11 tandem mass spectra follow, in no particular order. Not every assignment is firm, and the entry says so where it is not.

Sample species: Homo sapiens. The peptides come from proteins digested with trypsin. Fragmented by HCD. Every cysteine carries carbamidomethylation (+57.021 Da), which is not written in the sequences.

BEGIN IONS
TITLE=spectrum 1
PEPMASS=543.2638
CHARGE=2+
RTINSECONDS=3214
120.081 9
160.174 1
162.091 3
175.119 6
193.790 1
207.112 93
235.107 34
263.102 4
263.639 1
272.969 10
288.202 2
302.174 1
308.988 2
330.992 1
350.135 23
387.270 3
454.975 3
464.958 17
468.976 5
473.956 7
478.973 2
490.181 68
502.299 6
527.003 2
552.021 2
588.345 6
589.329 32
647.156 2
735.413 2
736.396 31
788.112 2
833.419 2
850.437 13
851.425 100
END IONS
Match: SFDFSN(deam)VLR
Confidence in the match: 0.99
Close rivals: none
Source protein: Guanylyl cyclase-activating protein 3 (GUCA1C, O95843)
Protein positions: 172-180
Explained peaks:
* 120.081 = imm F
* 175.119 = y1
* 207.112 = a2
* 235.107 = b2
* 263.102 = int. FD
* 288.202 = y2
* 350.135 = b3
* 387.270 = y3
* 502.299 = y4
* 589.329 = y5
* 736.396 = y6
* 833.419 = y7-H2O
* 851.425 = y7

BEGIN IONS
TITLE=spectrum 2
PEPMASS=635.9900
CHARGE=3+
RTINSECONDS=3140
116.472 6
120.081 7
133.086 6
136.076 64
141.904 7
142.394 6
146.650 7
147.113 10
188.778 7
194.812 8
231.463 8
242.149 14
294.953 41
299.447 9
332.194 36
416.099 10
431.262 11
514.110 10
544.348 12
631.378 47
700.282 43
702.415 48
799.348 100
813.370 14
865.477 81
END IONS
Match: DPSEEAAVLQYASLVGQK as its M+1 isotope
Confidence in the match: 0.90
Close rivals: none
Source protein: Arginyl-tRNA--protein transferase 1 (ATE1, O95260)
Protein positions: 491-508
Explained peaks:
* 136.076 = imm Y
* 147.113 = y1
* 242.149 = int. LQ
* 332.194 = y3
* 431.262 = y4
* 544.348 = y5
* 631.378 = y6
* 700.282 = b7
* 702.415 = y7
* 799.348 = b8
* 865.477 = y8

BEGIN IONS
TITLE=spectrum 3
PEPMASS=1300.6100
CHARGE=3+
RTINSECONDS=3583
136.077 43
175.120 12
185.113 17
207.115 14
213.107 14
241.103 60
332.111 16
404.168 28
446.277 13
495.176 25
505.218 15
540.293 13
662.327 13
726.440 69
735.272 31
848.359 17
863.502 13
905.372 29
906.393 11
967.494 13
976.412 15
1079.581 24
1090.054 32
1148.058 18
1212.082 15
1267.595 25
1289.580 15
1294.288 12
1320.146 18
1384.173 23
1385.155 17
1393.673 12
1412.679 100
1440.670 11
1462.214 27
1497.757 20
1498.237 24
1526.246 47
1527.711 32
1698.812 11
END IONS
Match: LAYTDDLGAVGGACLEDEASALRLDEDSEHPPMILR
Confidence in the match: 0.90
Close rivals: none
Source protein: WD repeat domain phosphoinositide-interacting protein 2 (WIPI2, Q9Y4P8)
Protein positions: 417-452
Explained peaks:
* 136.077 = imm Y
* 175.120 = y1
* 332.111 = int. TDD
* 495.176 = int. YTDD
* 540.293 = y9²⁺
* 662.327 = y11²⁺
* 726.440 = y6
* 863.502 = y7
* 1079.581 = y9
* 1090.054 = y19²⁺
* 1212.082 = y21²⁺
* 1384.173 = y24²⁺
* 1412.679 = y25²⁺
* 1526.246 = y28²⁺

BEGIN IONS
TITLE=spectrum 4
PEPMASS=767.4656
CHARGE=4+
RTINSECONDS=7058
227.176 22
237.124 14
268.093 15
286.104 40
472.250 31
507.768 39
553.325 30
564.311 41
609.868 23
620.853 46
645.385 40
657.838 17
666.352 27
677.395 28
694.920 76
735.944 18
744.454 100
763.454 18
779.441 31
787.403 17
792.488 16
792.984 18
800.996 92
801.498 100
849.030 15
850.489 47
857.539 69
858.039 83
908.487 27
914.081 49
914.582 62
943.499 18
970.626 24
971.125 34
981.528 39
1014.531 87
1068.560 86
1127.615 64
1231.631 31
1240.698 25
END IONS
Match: IPSIATGM(ox)VGALLLLLVVALGIGLFMRRR
Confidence in the match: 0.85
Close rivals: something else (prob. 0.15)
Source protein: Epidermal growth factor receptor (EGFR, P00533)
Protein positions: 643-671
Explained peaks:
* 227.176 = int. LL
* 553.325 = y9²⁺
* 609.868 = y10²⁺
* 645.385 = y11²⁺
* 694.920 = y12²⁺
* 735.944 = y13-NH3²⁺
* 744.454 = y13²⁺
* 787.403 = b8
* 792.488 = y14-NH3²⁺
* 792.984 = y14-NH3²⁺ iso1
* 800.996 = y14²⁺
* 801.498 = y14²⁺ iso1
* 849.030 = y15-NH3²⁺
* 857.539 = y15²⁺
* 858.039 = y15²⁺ iso1
* 914.081 = y16²⁺
* 914.582 = y16²⁺ iso1
* 943.499 = b10
* 970.626 = y17²⁺
* 971.125 = y17²⁺ iso1
* 1014.531 = b11
* 1127.615 = b12
* 1240.698 = b13

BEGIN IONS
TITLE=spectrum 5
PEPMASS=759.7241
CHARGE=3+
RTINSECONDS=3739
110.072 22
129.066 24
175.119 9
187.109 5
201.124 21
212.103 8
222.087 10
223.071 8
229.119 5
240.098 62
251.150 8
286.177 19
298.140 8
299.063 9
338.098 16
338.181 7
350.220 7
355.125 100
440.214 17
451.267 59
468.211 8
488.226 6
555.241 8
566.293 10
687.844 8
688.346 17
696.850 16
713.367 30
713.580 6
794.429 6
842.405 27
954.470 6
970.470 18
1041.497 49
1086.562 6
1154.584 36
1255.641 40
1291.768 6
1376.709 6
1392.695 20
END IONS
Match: EQDLSVVIHTLAQEFDIYR as its M+1 isotope
Confidence in the match: 0.90
Close rivals: none
Source protein: Cytosolic arginine sensor for mTORC1 subunit 1 (CASTOR1, Q8WTX7)
Protein positions: 127-145
Explained peaks:
* 110.072 = imm H
* 175.119 = y1
* 187.109 = int. SV
* 201.124 = int. LS
* 229.119 = int. DL
* 240.098 = b2-H2O
* 251.150 = int. IH
* 286.177 = int. SVV
* 338.181 = y2
* 350.220 = int. VIH
* 355.125 = b3-H2O
* 451.267 = y3
* 468.211 = b4-H2O
* 555.241 = b5-H2O
* 566.293 = y4
* 687.844 = y11-H2O²⁺
* 688.346 = y11-H2O²⁺ iso1
* 696.850 = y11²⁺
* 713.367 = y5
* 842.405 = y6
* 970.470 = y7
* 1041.497 = y8
* 1154.584 = y9
* 1255.641 = y10
* 1392.695 = y11

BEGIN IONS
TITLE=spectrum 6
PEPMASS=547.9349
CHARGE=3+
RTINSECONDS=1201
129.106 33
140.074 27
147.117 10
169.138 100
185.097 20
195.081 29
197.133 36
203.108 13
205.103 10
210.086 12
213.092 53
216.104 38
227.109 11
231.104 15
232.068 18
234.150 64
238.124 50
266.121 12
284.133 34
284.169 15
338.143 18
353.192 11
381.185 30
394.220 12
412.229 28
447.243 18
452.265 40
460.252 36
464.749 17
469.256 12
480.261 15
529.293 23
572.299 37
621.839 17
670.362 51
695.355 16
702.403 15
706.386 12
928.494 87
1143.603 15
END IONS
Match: ETAPVSQ(deam)PENKPESK
Confidence in the match: 0.30
Close rivals: ETAPVSQPENKPESK as its M+1 isotope (prob. 0.25); ETAPVSQPEN(deam)KPESK (prob. 0.05); something else (prob. 0.40)
Explained peaks, assuming the first:
* 464.749 = y8²⁺

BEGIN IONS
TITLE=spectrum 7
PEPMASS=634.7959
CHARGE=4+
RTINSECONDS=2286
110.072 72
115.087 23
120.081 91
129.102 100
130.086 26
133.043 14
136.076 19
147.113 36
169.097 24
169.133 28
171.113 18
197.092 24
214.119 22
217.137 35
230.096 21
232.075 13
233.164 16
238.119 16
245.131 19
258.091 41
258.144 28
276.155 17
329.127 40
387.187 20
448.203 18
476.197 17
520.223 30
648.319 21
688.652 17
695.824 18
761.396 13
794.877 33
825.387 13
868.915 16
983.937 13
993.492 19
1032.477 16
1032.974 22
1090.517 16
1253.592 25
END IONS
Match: VNGTTPCAFPTHYEEALKDEEK
Confidence in the match: 0.99
Close rivals: none
Source protein: Melanoma-associated antigen B2 (MAGEB2, O15479)
Protein positions: 295-316
Explained peaks:
* 110.072 = imm H
* 120.081 = imm F
* 129.102 = y1-H2O
* 130.086 = y1-NH3
* 133.043 = imm C(cam)
* 136.076 = imm Y
* 147.113 = y1
* 197.092 = b2-NH3
* 214.119 = b2
* 230.096 = int. PC-CO
* 232.075 = int. CA
* 258.091 = int. PC
* 258.144 = y2-H2O
* 276.155 = y2
* 329.127 = int. PCA
* 387.187 = y3-H2O
* 476.197 = int. PCAF
* 520.223 = y4
* 648.319 = y5
* 688.652 = y17³⁺
* 695.824 = y11²⁺
* 761.396 = y6
* 794.877 = y13²⁺
* 983.937 = y16²⁺
* 1032.477 = y17²⁺
* 1032.974 = y17²⁺ iso1
* 1090.517 = y9
* 1253.592 = y10

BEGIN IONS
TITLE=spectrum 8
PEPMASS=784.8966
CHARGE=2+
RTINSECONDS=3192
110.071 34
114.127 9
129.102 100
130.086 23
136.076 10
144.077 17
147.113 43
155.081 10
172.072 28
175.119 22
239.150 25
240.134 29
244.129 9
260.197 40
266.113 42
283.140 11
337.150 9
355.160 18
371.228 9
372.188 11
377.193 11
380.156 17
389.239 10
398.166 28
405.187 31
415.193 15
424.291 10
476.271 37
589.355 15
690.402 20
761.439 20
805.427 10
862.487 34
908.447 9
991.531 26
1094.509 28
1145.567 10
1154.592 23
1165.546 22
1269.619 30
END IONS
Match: (carb)-QKDYETATLSEIK
Confidence in the match: 0.99
Close rivals: none
Source protein: Alpha-actinin-1 (ACTN1, P12814)
Protein positions: 419-431
Explained peaks:
* 129.102 = y1-H2O
* 130.086 = y1-NH3
* 136.076 = imm Y
* 144.077 = a1
* 147.113 = y1
* 172.072 = b1
* 244.129 = int. KD
* 260.197 = y2
* 283.140 = b2-NH3
* 371.228 = y3-H2O
* 389.239 = y3
* 398.166 = b3-NH3
* 415.193 = b3
* 476.271 = y4
* 589.355 = y5
* 690.402 = y6
* 761.439 = y7
* 862.487 = y8
* 991.531 = y9
* 1154.592 = y10
* 1269.619 = y11

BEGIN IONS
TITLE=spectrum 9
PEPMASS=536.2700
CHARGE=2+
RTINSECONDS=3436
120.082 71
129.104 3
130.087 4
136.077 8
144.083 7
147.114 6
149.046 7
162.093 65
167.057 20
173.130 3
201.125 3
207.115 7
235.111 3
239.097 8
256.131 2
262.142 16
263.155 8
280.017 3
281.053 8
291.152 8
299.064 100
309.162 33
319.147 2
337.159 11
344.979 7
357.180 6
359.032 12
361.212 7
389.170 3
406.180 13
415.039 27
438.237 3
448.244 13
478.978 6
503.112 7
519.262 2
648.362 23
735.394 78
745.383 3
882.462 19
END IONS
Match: (ac)-FFSLSSVDK
Confidence in the match: 0.90
Close rivals: none
Source protein: WD repeat domain phosphoinositide-interacting protein 2 (WIPI2, Q9Y4P8)
Protein positions: 55-63
Explained peaks:
* 120.082 = imm F
* 129.104 = y1-H2O
* 130.087 = y1-NH3
* 147.114 = y1
* 162.093 = a1
* 173.130 = int. SL-CO
* 201.125 = int. SL
* 207.115 = int. FS-CO
* 235.111 = int. FS
* 262.142 = y2
* 309.162 = a2
* 319.147 = b2-H2O
* 337.159 = b2
* 361.212 = y3
* 389.170 = int. SSVD
* 406.180 = b3-H2O
* 448.244 = y4
* 519.262 = b4-H2O
* 648.362 = y6
* 735.394 = y7
* 882.462 = y8

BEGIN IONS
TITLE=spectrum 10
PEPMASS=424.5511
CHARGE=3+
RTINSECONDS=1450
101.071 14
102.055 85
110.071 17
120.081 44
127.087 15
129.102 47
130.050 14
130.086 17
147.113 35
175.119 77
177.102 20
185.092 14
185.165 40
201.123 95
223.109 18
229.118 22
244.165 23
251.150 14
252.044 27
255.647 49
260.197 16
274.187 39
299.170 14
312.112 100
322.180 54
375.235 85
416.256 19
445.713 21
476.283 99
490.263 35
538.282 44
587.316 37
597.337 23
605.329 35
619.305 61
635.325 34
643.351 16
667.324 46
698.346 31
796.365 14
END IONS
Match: (carb)-MHLLEETTVR
Confidence in the match: 0.99
Close rivals: none
Source protein: Tenascin-X (TNXB, P22105)
Protein positions: 757-766
Explained peaks:
* 102.055 = imm E
* 110.071 = imm H
* 175.119 = y1
* 274.187 = y2
* 312.112 = b2
* 375.235 = y3
* 476.283 = y4
* 538.282 = b4
* 587.316 = y5-H2O
* 605.329 = y5
* 667.324 = b5
* 796.365 = b6

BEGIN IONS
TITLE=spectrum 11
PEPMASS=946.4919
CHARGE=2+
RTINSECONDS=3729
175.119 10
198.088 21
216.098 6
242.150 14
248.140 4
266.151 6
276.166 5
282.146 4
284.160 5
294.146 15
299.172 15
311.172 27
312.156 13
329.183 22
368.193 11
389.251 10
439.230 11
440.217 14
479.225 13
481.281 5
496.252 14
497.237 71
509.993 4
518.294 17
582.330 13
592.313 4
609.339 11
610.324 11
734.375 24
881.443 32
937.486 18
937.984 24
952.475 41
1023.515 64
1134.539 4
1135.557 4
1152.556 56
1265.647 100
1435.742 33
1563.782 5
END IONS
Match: QSIQGILEAAFSEELTR
Confidence in the match: 0.99
Close rivals: none
Source protein: C3a anaphylatoxin chemotactic receptor (C3AR1, Q16581)
Protein positions: 448-464
Explained peaks:
* 175.119 = y1
* 198.088 = b2-H2O
* 216.098 = b2
* 242.150 = int. IQ
* 276.166 = y2
* 299.172 = int. IQG
* 311.172 = b3-H2O
* 312.156 = b3-NH3
* 329.183 = b3
* 389.251 = y3
* 439.230 = b4-H2O
* 440.217 = b4-NH3
* 496.252 = b5-H2O
* 497.237 = b5-NH3
* 518.294 = y4
* 609.339 = b6-H2O
* 610.324 = b6-NH3
* 734.375 = y6
* 881.443 = y7
* 937.486 = precursor-H2O²⁺
* 937.984 = precursor-NH3²⁺
* 952.475 = y8
* 1023.515 = y9
* 1134.539 = y10-H2O
* 1152.556 = y10
* 1265.647 = y11
* 1435.742 = y13